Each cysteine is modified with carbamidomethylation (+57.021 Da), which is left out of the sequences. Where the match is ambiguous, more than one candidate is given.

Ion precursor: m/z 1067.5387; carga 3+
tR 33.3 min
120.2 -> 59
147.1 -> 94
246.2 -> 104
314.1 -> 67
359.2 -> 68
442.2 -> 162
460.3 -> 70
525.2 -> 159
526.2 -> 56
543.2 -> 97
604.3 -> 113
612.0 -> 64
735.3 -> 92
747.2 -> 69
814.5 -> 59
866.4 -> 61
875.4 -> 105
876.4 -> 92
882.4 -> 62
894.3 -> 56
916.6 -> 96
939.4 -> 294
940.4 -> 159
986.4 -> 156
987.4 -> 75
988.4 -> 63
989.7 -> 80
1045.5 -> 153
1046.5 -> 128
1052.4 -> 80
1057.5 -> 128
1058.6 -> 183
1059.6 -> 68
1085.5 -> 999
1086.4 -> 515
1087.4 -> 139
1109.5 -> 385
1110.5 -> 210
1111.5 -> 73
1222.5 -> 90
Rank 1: SNTLADRDIVPSEQTFGFLGLGM[+15.9949]MGSTIVK (75%); alternatively SNTLADRDIVPSEQTFGFLGLGMM[+15.9949]GSTIVK (20%)
These differ only in where the modification sits.
From protein: Cytokine-like nuclear factor N-PAC (Ndf, Q8T079)
Neutral mass: 3199.594 Da
Matched peaks (top candidate): Imm-F 120.2 | y1 147.1 | y2 246.2 | y3 359.2 | y4-H2O or y8(2+) 442.2 | y4 460.3 | b10(2+) 543.2 | y6 604.3 | y12(2+) 612.0 | y7 735.3 | b15(2+) 814.5 | y8 882.4 | b17(2+) 916.6 | y9 939.4 | y9 13C 940.4 | b9 986.4 | b9 13C 987.4 | y10 1052.4 | a10 1057.5 | y20(2+) 1058.6 | b10 1085.5 | b10 13C 1086.4 | y11 1109.5 | y11 13C 1110.5 | y12 1222.5

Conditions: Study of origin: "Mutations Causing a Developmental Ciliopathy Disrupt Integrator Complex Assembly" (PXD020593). Species in the dataset: Drosophila melanogaster and Homo sapiens. Conditions of this sample: strain: S2. Proteins were subjected to digestion with trypsin. Analysis was carried out on Orbitrap Fusion. Expect fragment mass errors of up to 0.5 m/z.